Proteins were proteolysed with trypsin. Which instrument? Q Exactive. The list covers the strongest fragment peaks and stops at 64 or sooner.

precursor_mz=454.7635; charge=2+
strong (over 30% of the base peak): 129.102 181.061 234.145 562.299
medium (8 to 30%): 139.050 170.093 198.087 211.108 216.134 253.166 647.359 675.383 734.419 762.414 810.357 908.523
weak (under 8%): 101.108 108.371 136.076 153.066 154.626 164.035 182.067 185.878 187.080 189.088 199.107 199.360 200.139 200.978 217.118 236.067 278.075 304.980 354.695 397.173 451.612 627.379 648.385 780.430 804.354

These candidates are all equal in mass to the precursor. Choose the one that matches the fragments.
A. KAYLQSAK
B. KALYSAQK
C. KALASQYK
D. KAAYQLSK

It's D: KAAYQLSK.

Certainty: good
Fragment ions: 101.11 (a1), 129.10 (y1-H2O), 136.08 (Y immonium), 200.14 (b2), 216.13 (y2-H2O), 217.12 (y2-NH3), 234.15 (y2), 253.17 (b3-H2O), 562.30 (b5), 675.38 (b6), 734.42 (a7), 762.41 (b7), 780.43 (y7), 908.52 (p)